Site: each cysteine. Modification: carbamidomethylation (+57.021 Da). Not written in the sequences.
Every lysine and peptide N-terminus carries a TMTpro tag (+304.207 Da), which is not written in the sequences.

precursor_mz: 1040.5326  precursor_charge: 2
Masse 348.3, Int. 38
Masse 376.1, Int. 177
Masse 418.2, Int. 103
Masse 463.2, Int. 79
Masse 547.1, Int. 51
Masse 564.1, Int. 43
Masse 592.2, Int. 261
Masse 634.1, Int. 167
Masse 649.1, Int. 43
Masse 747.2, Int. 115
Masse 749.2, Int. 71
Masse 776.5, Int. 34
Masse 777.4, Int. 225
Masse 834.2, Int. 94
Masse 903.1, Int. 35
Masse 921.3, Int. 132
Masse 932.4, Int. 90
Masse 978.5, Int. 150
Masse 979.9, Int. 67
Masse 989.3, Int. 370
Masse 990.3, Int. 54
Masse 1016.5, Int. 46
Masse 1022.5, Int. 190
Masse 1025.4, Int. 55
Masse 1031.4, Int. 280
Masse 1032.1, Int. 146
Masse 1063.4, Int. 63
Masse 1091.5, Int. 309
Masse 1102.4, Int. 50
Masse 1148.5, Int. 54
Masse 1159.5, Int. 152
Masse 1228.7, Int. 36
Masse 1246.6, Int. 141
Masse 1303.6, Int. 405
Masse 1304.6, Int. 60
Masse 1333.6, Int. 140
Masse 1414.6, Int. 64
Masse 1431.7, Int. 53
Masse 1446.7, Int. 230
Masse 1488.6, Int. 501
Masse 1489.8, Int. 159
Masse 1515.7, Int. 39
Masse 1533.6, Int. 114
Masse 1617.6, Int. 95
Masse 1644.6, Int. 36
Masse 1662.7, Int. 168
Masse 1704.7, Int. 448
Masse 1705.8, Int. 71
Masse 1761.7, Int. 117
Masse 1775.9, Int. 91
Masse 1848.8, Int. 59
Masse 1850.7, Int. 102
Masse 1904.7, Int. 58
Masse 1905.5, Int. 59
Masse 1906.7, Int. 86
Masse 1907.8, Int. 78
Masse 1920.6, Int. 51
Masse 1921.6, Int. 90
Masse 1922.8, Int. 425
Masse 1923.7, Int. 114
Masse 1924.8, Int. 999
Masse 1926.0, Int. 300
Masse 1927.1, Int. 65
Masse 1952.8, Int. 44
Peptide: ASEGQGSGLGGQLSEVSGR, probability 0.99
Modified residues: only the fixed ones | Elemental formula: C78[13C]7H143N25[15N]2O33 | Error: -0.5 ppm | Backbone bonds with an ion: 16 of 18 | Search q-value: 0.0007 | Protein: Synaptopodin 2-like protein (SYNPO2L, Q9H987) | Residues: 368-386 | Species: Homo sapiens | Residues whose order the peaks leave open: G11-Q12, G18-R19
Fragment ions:
348.3	a1
376.1	b1
418.2	y4
463.2	b2
547.1	y5
564.1	a3
592.2	b3
634.1	y6
649.1	b4
747.2	y7
749.2	a5
777.4	b5
834.2	b6
921.3	b7
932.4	y9
978.5	b8
989.3	y10
990.3	y10 M+1
1031.4	p-H2O++
1063.4	a9
1091.5	b9
1102.4	y11
1148.5	b10
1159.5	y12
1246.6	y13
1303.6	y14
1304.6	y14 M+1
1333.6	b12
1414.6	y15-NH3
1431.7	y15
1446.7	b13
1488.6	y16
1489.8	y16 M+1
1515.7	b14-H2O
1533.6	b14
1617.6	y17
1644.6	b15-H2O
1662.7	b15
1704.7	y18
1705.8	y18 M+1
1761.7	b16
1848.8	b17

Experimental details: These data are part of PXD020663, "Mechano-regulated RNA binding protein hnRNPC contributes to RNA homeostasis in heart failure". The sample was obtained from Homo sapiens. The proteins had been digested by trypsin. Spectra were recorded on Orbitrap Fusion Lumos using CID fragmentation. MS2 resolution: low (0.5 m/z tolerance).